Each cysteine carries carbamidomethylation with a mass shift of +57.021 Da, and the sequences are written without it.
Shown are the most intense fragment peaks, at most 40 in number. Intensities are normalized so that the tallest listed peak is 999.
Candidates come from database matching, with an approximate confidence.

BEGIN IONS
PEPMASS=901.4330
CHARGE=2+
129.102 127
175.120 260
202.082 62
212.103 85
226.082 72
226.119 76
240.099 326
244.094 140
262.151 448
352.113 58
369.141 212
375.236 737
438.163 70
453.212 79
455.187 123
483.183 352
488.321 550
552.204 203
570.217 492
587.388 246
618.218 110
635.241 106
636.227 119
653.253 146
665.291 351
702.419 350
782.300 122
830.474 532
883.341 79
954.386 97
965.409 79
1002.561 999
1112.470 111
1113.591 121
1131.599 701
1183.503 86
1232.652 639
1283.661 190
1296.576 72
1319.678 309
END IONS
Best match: (pyro)-QQENSTETAQDVILSR 0.99
Modifications: cyclisation to pyroglutamate on the N-terminus | Precursor error: +1.4 ppm | Bonds covered: 13 of 15 | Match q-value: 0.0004 | Species: Enterobacter cloacae | Neutral mass: 1800.851 Da
What each peak is: y1 175.12, internal NS 202.08, a2 212.10, internal EN-H2O 226.08, b2 240.10, internal EN 244.09, y2 262.15, b3-NH3 352.11, b3 369.14, y3 375.24, a4 455.19, b4 483.18, y4 488.32, b5-H2O 552.20, b5 570.22, y5 587.39, b6-H2O 653.25, y6 702.42, b7-H2O 782.30, y7 830.47, b8-H2O 883.34, b9-H2O 954.39, y9 1002.56, y10-H2O 1113.59, y10 1131.60, y11 1232.65, y12 1319.68

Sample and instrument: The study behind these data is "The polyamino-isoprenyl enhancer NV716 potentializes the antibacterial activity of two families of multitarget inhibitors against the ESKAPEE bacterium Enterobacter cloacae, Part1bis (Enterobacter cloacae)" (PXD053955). This sample is of Enterobacter cloacae origin. Sample conditions: strain: ATCC 23355; material: cell lysate; extract: streptavidin enrichment of click-labelled proteins. The peptides result from digestion with trypsin. For these measurements the instrument was Q Exactive Plus. Processing: isotope clusters collapsed and converted to charge 1; other peaks left as measured.